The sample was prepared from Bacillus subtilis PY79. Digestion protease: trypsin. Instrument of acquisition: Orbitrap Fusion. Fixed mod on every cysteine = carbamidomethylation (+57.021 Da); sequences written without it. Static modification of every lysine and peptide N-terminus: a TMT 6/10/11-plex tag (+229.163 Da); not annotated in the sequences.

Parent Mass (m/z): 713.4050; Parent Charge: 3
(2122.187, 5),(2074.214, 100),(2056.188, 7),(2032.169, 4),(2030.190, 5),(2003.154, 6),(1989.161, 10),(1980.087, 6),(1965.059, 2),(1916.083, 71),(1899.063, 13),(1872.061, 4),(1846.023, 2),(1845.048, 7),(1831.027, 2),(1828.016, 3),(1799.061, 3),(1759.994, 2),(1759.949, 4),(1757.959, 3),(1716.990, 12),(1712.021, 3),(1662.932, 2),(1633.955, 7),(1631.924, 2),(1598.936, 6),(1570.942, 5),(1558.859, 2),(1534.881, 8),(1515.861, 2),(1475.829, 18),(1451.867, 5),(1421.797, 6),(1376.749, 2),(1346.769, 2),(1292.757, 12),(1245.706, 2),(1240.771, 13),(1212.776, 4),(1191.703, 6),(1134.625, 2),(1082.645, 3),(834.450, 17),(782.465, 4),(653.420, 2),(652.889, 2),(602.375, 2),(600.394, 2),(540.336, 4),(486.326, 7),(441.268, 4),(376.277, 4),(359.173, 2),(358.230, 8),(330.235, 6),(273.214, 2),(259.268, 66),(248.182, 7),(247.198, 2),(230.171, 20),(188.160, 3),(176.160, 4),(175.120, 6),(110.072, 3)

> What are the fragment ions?
y1+ 175.120; tag ion 230.171; a1+ 330.235; b1+ 358.230; b2-CH4SO+ 441.268; b3-CH4SO+ 540.336; b7++ 652.889; b4-CH4SO+ 653.420; b5-CH4SO+ 782.465; y7+ 834.450; y8+ 1191.703; b7-CH4SO+ 1240.771; y9+ 1292.757; y10+ 1421.797; b9-CH4SO+ 1451.867; b9+ 1515.861; y11+ 1534.881; b10-CH4SO+ 1598.936; y12+ 1633.955; b10+ 1662.932; b11-CH4SO+ 1712.021; y13-CH4SO+ 1716.990; b12-CH4SO+ 1799.061; b12-H2O+ 1845.048; b12-NH3+ 1846.023

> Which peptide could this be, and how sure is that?
QM(ox)VLETKPNFLSTR, 99%

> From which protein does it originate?
Transcription termination factor Rho (rho, Q03222), residues 146 to 159.

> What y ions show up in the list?
y1, y7, y8, y9, y10, y11 and y12.